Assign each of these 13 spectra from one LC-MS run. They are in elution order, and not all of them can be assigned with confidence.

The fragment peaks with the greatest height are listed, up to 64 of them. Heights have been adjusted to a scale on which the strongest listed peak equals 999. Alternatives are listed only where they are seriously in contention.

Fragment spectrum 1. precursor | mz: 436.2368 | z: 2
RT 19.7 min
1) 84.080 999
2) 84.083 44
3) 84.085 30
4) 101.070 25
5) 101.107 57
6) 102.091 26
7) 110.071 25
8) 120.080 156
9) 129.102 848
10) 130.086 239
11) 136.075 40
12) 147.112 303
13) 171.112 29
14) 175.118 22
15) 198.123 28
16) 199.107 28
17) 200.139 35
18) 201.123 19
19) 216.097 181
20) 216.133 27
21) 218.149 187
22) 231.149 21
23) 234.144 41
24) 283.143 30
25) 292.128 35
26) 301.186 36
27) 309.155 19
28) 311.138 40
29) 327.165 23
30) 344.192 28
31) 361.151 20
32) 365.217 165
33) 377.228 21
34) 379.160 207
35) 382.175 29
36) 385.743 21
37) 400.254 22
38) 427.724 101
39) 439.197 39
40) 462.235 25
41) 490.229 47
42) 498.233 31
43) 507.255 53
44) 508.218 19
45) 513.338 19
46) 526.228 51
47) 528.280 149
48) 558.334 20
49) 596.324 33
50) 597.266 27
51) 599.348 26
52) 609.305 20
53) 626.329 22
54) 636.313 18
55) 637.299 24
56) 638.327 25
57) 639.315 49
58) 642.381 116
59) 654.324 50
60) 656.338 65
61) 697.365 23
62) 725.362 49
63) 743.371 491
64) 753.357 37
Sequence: KSQYFAK 99%
Mass error: -1.0 ppm
Matched intensity: 87%
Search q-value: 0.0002
Fragment assignments: 84.080: Imm-K-NH3 | 129.102: y(1)-H2O | 743.371: y(6) | 147.112: y(1) | 130.086: y(1)-NH3 | 379.160: int(SQY) | 218.149: y(2) | 216.097: int(SQ) | 365.217: y(3) | 120.080: Imm-F | 528.280: y(4) | 427.724: p-NH3²⁺ | 656.338: y(5) | 101.107: a(1) | 507.255: b(4) | 526.228: int(SQYF) | 654.324: b(5) | 639.315: y(5)-NH3 | 725.362: b(6) | 490.229: b(4)-NH3 | 311.138: int(YF) | 136.075: Imm-Y | 439.197: int(QYF) | 292.128: int(QY) | 200.139: y(2)-H2O | 283.143: int(YF-CO) | 382.175: int(YFA) | 198.123: b(2)-H2O | 199.107: b(2)-NH3 | 344.192: b(3) | 216.133: b(2) | 101.070: Imm-Q | 637.299: b(5)-NH3 | 697.365: a(6) | 327.165: b(3)-NH3 | 626.329: a(5) | 361.151: int(SQY-H2O) | 201.123: y(2)-NH3 | 636.313: b(5)-H2O

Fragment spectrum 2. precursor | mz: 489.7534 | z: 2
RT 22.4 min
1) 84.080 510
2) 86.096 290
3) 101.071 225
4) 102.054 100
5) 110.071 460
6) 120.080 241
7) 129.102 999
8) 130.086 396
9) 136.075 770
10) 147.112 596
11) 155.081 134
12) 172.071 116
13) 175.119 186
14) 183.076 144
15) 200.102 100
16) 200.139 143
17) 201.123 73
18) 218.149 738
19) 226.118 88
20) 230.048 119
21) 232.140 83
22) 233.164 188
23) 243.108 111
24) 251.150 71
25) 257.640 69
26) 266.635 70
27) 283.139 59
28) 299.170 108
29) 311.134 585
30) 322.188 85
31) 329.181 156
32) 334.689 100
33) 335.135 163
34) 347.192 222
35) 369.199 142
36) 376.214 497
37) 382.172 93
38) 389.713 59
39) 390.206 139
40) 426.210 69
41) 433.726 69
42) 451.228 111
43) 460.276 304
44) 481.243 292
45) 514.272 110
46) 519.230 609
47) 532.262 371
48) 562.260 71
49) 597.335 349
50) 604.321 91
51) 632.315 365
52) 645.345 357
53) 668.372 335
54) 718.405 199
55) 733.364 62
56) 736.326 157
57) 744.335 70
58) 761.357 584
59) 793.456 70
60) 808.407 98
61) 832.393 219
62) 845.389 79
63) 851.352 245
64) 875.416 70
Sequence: [Glu->pyro-Glu]-EAQAHLEAK 75%; or something else 25%
Fragment assignments: 129.102: y(1)-H2O | 218.149: y(2) | 519.230: b(5) | 147.112: y(1) | 311.134: b(3) | 761.357: b(7) | 84.080: Imm-K-NH3 | 110.071: Imm-H | 130.086: y(1)-NH3 | 632.315: b(6) | 597.335: y(5) | 668.372: y(6) | 460.276: y(4) | 481.243: p-NH3²⁺ | 86.096: Imm-L/I | 101.071: Imm-Q | 347.192: y(3) | 832.393: b(8) | 329.181: y(3)-H2O | 183.076: b(2) | 200.139: y(2)-H2O | 390.206: y(7)-NH3²⁺ | 155.081: a(2) | 451.228: int(AHLE) | 299.170: y(5)²⁺ | 334.689: y(6)²⁺ | 200.102: int(AQ) | 102.054: Imm-E | 382.172: b(4) | 604.321: a(6) | 322.188: int(AHL) | 201.123: y(2)-NH3 | 251.150: int(HL) | 744.335: b(7)-NH3 | 733.364: a(7) | 283.139: a(3) | 389.713: y(7)-H2O²⁺

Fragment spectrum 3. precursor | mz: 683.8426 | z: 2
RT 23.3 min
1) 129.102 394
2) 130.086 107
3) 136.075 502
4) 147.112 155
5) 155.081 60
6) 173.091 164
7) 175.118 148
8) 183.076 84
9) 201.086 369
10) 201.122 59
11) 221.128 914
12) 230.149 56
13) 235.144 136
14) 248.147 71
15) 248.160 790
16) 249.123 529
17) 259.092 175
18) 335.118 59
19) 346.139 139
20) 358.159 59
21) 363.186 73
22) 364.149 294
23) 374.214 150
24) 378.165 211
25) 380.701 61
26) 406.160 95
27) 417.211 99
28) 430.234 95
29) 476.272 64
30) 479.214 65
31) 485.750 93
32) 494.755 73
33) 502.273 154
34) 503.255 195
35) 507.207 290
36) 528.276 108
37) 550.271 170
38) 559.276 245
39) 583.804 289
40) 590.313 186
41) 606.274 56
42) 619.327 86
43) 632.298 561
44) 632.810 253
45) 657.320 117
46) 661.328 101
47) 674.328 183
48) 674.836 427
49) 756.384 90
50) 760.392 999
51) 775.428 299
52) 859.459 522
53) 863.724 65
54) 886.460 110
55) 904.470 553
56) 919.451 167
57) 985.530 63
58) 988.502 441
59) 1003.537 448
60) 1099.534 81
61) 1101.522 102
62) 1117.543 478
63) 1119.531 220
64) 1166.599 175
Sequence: EAYVEK[Carbamidomethyl]NLDTK 75%; or something else 25%
Fragment assignments: 248.160: y(2) | 904.470: y(7) | 136.075: Imm-Y | 1003.537: y(8) | 674.836: p-H2O²⁺ | 129.102: y(1)-H2O | 201.086: b(2) | 775.428: y(6) | 364.149: b(3) | 583.804: y(9)²⁺ | 1119.531: b(9) | 590.313: y(5) | 1166.599: y(9) | 173.091: a(2) | 147.112: y(1) | 502.273: y(8)²⁺ | 346.139: b(3)-H2O | 886.460: y(7)-H2O | 528.276: int(VEK[Carbamidomethyl]N) | 130.086: y(1)-NH3 | 1101.522: b(9)-H2O | 619.327: y(10)²⁺ | 183.076: b(2)-H2O | 363.186: y(3) | 476.272: y(4) | 985.530: y(8)-H2O | 230.149: y(2)-H2O

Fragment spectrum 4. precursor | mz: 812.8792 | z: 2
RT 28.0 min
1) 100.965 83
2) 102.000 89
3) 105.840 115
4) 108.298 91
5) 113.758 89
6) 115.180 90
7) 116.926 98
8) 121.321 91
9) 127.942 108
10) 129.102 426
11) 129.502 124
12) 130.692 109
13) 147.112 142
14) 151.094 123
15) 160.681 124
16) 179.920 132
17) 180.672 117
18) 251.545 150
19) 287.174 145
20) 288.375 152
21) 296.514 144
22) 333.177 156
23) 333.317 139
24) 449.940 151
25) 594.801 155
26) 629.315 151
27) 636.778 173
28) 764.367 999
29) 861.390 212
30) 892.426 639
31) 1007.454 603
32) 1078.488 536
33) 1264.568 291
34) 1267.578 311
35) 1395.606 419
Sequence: KTMWADGAPGYQSGR 90%
Mass error: -1.6 ppm
Matched intensity: 48%
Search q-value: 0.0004
Fragment assignments: 764.367: y(7) | 892.426: y(9) | 1007.454: y(10) | 1078.488: y(11) | 1395.606: y(13) | 1264.568: y(12) | 861.390: b(8)

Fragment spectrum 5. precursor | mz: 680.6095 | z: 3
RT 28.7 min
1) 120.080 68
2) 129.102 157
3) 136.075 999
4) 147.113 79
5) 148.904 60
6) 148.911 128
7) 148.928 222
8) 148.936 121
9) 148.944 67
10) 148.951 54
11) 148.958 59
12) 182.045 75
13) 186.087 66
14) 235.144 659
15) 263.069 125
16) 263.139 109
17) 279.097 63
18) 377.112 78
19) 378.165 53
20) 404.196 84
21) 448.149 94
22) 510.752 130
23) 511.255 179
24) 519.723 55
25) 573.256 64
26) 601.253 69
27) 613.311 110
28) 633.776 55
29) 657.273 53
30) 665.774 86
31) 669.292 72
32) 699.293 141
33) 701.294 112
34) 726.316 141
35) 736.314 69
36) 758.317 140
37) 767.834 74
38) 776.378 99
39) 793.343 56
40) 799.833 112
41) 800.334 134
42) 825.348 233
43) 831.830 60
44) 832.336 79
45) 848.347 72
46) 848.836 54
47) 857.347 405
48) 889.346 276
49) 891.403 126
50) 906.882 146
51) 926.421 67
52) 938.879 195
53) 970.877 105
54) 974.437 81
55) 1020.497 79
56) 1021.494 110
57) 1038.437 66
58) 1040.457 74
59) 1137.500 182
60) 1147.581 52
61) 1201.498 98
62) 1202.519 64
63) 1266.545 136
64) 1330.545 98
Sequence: VYDM[Oxidation]NAEYMDYYM[Dioxidation]RK 50%; or VYDM[Oxidation]NAEYM[Dioxidation]DYYMRK 40%
The fragments leave the site open.
Fragment assignments for the leading candidate: 136.075: Imm-Y | 235.144: a(2) | 857.347: y(13)-CH4SO²⁺ | 889.346: y(13)²⁺ | 938.879: y(14)-CH4SO²⁺ | 129.102: y(1)-H2O | 758.317: y(11)²⁺ | 800.334: y(12)-CH4SO²⁺+i | 701.294: y(10)²⁺ | 799.833: y(12)-CH4SO²⁺ | 263.139: b(2) | 970.877: y(14)²⁺ | 1330.545: y(9) | 1201.498: y(8) | 448.149: int(DM[Oxidation]NA) | 665.774: y(9)²⁺ | 832.336: y(12)²⁺+i | 147.113: y(1) | 377.112: int(DM[Oxidation]N) | 601.253: y(8)²⁺ | 1038.437: y(7) | 831.830: y(12)²⁺ | 519.723: y(7)²⁺ | 378.165: b(3)

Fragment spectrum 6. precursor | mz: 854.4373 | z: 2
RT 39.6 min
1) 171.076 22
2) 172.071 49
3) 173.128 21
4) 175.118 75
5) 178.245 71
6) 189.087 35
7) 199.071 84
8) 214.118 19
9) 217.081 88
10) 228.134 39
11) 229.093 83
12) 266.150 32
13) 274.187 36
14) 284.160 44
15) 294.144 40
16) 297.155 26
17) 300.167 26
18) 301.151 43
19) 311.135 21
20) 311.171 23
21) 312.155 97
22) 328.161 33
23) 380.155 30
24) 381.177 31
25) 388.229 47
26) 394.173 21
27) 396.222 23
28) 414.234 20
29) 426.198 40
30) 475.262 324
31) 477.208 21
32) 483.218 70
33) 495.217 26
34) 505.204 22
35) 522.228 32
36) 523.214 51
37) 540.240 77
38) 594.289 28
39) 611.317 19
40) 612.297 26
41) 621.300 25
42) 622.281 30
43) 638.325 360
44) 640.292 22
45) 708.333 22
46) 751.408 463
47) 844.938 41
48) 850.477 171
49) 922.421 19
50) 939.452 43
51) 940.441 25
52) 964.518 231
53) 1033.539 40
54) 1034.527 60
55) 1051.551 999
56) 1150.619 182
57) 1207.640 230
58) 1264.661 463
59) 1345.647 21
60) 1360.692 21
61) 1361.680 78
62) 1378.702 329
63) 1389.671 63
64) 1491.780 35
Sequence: Q[Deamidated]SINGGVSNVLYSNVR 99%
Mass error: +0.8 ppm
Matched intensity: 86%
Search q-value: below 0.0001
Fragment assignments: 1051.551: y(9) | 751.408: y(6) | 1264.661: y(12) | 638.325: y(5) | 1378.702: y(13) | 475.262: y(4) | 964.518: y(8) | 1207.640: y(11) | 1150.619: y(10) | 850.477: y(7) | 312.155: b(3)-H2O | 217.081: b(2) | 199.071: b(2)-H2O | 229.093: int(NGG) | 1361.680: y(13)-NH3 | 540.240: b(6)-H2O | 175.118: y(1) | 483.218: b(5)-H2O | 1034.527: y(9)-NH3 | 172.071: int(NG) | 388.229: y(3) | 301.151: int(VSN) | 939.452: b(10)-H2O | 426.198: b(4)-H2O | 1033.539: y(9)-H2O | 228.134: int(IN) | 274.187: y(2) | 189.087: a(2) | 1491.780: y(14) | 328.161: int(NGGV) | 940.441: b(10)-NH3 | 621.300: y(5)-NH3 | 640.292: b(7)-NH3 | 1360.692: y(13)-H2O | 414.234: int(SNVL) | 214.118: int(NV)

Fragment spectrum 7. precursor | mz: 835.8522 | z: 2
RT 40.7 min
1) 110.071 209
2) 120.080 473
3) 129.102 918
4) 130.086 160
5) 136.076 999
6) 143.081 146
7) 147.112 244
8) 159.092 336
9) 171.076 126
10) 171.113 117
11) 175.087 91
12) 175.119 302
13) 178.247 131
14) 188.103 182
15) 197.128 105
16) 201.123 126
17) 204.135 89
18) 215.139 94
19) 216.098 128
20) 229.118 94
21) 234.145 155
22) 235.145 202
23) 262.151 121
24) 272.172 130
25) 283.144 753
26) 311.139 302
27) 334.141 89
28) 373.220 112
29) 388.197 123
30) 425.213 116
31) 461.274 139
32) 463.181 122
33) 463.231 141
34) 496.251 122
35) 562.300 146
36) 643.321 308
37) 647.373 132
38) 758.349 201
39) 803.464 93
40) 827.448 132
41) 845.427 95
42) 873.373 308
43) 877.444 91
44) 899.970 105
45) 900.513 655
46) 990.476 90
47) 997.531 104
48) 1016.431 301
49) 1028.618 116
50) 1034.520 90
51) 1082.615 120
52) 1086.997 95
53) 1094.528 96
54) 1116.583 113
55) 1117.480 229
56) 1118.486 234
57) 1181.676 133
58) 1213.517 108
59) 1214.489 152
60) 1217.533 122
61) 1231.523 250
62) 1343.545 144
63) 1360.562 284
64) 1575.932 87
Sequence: YFENTE[Methyl]DDFAYSR 90%
Mass error: +0.1 ppm
Matched intensity: 48%
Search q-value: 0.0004
Fragment assignments: 136.076: Imm-Y | 283.144: a(2) | 120.080: Imm-F | 643.321: y(5) | 873.373: y(7) | 175.119: y(1) | 311.139: b(2) | 1016.431: y(8) | 1360.562: y(11) | 1231.523: y(10) | 1118.486: y(9)+i | 1117.480: y(9) | 758.349: y(6) | 188.103: int(NT-CO) | 1214.489: y(10)-NH3 | 1343.545: y(11)-NH3 | 216.098: int(NT) | 496.251: y(4) | 262.151: y(2) | 425.213: y(3) | 1213.517: y(10)-H2O | 334.141: int(DFA)

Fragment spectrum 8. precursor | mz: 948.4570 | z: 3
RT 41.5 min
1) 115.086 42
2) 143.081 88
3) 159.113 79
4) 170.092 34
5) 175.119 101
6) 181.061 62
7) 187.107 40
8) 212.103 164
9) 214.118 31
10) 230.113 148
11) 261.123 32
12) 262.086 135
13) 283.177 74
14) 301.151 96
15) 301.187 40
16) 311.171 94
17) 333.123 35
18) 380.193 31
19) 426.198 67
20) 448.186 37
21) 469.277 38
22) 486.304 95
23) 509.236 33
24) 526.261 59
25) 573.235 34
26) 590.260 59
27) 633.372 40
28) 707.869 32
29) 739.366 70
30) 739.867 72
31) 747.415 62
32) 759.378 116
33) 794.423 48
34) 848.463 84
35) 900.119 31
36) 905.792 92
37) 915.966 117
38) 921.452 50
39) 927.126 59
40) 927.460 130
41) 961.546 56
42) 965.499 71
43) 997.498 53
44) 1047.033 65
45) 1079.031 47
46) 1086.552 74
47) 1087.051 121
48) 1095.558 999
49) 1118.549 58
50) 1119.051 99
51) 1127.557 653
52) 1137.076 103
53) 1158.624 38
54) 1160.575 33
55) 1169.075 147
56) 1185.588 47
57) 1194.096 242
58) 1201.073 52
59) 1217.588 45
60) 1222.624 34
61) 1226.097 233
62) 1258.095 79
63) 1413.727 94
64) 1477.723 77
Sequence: AASVNM[Oxidation]PYVNERWAGGM[Dioxidation]LTNFPTIR 55%; or AASVNM[Oxidation]PYVNERW[Dioxidation]AGGMLTNFPTIR 30%; or something else 15%
The fragments leave the site open.
Fragment assignments for the leading candidate: 1127.557: y(19)²⁺ | 1226.097: y(21)-CH4SO²⁺ | 212.103: b(3)-H2O | 230.113: b(3) | 1169.075: y(20)-CH4SO²⁺ | 927.460: p-CH4SO³⁺+i | 759.378: int(PYVNER) | 175.119: y(1) | 1119.051: y(19)-NH3²⁺ | 301.151: int(SVN) | 486.304: y(4) | 311.171: b(4)-H2O | 143.081: b(2) | 848.463: y(7) | 1258.095: y(21)²⁺ | 1477.723: y(13)-H2O | 739.867: y(13)-H2O²⁺+i | 739.366: y(13)-H2O²⁺ | 426.198: b(5)-NH3 | 747.415: y(6) | 590.260: b(6) | 927.126: p-CH4SO³⁺ | 526.261: b(6)-CH4SO | 1118.549: y(19)-H2O²⁺ | 961.546: y(8) | 997.498: y(17)²⁺ | 1201.073: y(20)²⁺ | 1079.031: y(18)²⁺ | 115.086: a(2) | 633.372: y(5) | 469.277: y(4)-NH3 | 448.186: int(SVNM[Oxidation]) | 573.235: b(6)-NH3

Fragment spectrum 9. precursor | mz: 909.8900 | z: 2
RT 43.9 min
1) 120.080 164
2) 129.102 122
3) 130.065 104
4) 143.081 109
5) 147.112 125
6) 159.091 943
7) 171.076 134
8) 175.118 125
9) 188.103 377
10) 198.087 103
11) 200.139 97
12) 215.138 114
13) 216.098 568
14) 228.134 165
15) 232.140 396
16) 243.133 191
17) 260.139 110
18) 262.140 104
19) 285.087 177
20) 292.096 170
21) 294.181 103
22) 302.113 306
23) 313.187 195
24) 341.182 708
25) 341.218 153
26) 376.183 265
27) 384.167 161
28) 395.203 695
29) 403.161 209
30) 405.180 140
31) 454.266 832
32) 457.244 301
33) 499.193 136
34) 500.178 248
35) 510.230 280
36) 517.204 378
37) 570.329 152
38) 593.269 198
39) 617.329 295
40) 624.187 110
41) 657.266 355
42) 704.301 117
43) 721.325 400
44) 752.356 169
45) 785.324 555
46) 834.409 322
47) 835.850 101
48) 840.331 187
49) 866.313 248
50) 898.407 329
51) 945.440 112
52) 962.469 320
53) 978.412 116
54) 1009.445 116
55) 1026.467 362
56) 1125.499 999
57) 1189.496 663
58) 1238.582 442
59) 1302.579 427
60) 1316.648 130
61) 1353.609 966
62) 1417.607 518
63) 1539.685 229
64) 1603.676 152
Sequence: NTWDIM[Dioxidation]QLQM[Oxidation]DYGR 90%
Mass error: -3.2 ppm
Matched intensity: 68%
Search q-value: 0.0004
Fragment assignments: 1125.499: y(9)-CH4SO | 1353.609: y(11)-CH4SO | 159.091: Imm-W | 395.203: y(3) | 1189.496: y(9) | 216.098: b(2) | 785.324: y(6) | 1417.607: y(11) | 1238.582: y(10)-CH4SO | 1302.579: y(10) | 721.325: y(6)-CH4SO | 232.140: y(2) | 517.204: b(4) | 188.103: a(2) | 1026.467: y(8) | 657.266: y(5) | 898.407: y(7) | 834.409: y(7)-CH4SO | 962.469: y(8)-CH4SO | 302.113: int(WD) | 510.230: y(4) | 500.178: b(4)-NH3 | 1539.685: y(12)-CH4SO | 403.161: int(TWD) | 593.269: y(5)-CH4SO | 292.096: int(M[Dioxidation]Q) | 384.167: b(3)-H2O | 1603.676: y(12) | 405.180: int(IM[Dioxidation]Q) | 499.193: b(4)-H2O | 175.118: y(1) | 1009.445: y(8)-NH3 | 198.087: b(2)-H2O

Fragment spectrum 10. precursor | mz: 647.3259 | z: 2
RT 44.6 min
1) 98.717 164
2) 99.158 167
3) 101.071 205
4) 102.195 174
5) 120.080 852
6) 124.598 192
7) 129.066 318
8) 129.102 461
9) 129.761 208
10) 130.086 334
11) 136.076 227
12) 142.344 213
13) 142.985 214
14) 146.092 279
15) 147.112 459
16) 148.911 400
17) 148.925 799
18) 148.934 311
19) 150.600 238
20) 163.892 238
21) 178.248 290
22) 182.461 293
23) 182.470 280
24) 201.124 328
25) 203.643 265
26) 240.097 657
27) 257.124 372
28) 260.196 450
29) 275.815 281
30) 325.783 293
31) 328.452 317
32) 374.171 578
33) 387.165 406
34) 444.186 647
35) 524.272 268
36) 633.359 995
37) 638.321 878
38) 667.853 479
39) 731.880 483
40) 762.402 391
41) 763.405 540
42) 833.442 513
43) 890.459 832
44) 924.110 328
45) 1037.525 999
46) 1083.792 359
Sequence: no peptide assigned

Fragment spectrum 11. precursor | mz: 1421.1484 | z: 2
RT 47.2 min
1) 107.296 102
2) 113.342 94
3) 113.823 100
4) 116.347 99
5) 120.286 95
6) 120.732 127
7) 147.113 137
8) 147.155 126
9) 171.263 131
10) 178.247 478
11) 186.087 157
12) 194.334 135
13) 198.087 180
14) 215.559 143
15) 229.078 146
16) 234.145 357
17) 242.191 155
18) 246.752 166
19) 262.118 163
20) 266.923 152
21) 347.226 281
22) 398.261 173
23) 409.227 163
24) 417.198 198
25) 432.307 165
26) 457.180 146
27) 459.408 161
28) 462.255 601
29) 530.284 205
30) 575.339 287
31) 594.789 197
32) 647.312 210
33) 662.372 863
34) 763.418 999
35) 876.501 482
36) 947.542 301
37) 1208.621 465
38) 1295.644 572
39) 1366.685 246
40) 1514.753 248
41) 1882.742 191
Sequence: FNTTNVTNMN[Deamidated]GMFASC[Carbamidomethyl]TALTSLDLSK selected as M+2 65%; or FNTTN[Deamidated]VTNMNGMFASC[Carbamidomethyl]TALTSLDLSK selected as M+2 15%; or FNTTNVTN[Deamidated]MNGMFASC[Carbamidomethyl]TALTSLDLSK selected as M+2 10%
Fragment assignments for the leading candidate: 763.418: y(7) | 662.372: y(6) | 462.255: y(4) | 1295.644: y(12) | 876.501: y(8) | 1208.621: y(11) | 234.145: y(2) | 947.542: y(9) | 575.339: y(5) | 347.226: y(3) | 1366.685: y(13) | 417.198: int(TSLD) | 262.118: b(2) | 147.113: y(1)

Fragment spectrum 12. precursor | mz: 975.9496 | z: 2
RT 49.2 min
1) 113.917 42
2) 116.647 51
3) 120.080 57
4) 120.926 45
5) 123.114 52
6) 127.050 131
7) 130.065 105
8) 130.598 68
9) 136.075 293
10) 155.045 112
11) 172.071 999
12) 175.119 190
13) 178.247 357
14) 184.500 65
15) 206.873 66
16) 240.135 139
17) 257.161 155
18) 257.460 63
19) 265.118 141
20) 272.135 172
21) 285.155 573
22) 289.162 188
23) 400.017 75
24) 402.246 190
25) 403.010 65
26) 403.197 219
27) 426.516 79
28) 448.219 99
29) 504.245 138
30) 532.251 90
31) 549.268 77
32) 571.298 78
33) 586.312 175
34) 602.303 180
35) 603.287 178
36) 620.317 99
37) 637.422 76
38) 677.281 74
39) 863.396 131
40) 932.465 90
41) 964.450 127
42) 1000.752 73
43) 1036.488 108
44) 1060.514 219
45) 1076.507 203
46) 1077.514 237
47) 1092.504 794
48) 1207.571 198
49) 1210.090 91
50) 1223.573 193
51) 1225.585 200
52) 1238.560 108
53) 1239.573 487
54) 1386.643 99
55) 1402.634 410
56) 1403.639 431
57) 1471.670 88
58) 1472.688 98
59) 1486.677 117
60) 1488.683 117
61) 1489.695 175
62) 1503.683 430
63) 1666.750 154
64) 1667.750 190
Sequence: GNLYTYFGATNEW[Dioxidation]INR 90%
Mass error: -3.1 ppm
Matched intensity: 60%
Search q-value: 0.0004
Fragment assignments: 172.071: b(2) | 1092.504: y(9) | 285.155: b(3) | 1239.573: y(10) | 1403.639: y(11)+i | 1503.683: y(12) | 1402.634: y(11) | 136.075: Imm-Y | 402.246: y(3) | 1667.750: y(13)+i | 175.119: y(1) | 289.162: y(2) | 602.303: y(4)-H2O | 603.287: y(4)-NH3 | 272.135: y(2)-NH3 | 257.161: a(3) | 1666.750: y(13) | 265.118: int(YT) | 863.396: y(6) | 964.450: y(7) | 155.045: b(2)-NH3 | 620.317: y(4) | 448.219: b(4) | 549.268: b(5) | 120.080: Imm-F

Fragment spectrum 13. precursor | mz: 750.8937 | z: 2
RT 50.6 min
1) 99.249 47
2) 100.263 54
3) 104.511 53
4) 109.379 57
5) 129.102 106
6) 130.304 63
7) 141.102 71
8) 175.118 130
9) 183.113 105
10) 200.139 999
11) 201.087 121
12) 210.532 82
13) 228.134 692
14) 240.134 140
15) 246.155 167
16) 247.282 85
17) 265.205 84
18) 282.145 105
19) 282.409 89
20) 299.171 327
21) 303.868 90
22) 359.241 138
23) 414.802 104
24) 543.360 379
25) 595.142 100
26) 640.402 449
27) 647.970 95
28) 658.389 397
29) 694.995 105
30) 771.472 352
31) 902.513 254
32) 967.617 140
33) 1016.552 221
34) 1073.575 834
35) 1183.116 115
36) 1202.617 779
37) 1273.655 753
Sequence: NLAEGNMLDALIAR 99%
Mass error: -2.5 ppm
Matched intensity: 75%
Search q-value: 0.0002
Fragment assignments: 200.139: a(2) | 1073.575: y(10) | 1202.617: y(11) | 1273.655: y(12) | 228.134: b(2) | 658.389: y(6) | 543.360: y(5) | 771.472: y(7) | 299.171: b(3) | 902.513: y(8) | 1016.552: y(9) | 246.155: y(2) | 359.241: y(3) | 175.118: y(1) | 201.087: int(AE) | 282.145: b(3)-NH3

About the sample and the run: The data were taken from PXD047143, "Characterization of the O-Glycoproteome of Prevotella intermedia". Biological source: Prevotella intermedia ATCC 25611 = DSM 20706. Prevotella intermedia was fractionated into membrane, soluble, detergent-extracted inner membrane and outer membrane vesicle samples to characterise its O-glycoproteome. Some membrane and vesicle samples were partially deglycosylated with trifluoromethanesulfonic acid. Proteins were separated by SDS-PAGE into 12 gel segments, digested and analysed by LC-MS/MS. Experimental condition: strain: ATCC 25611. The protease used was trypsin. Spectrometer: Orbitrap Fusion Lumos.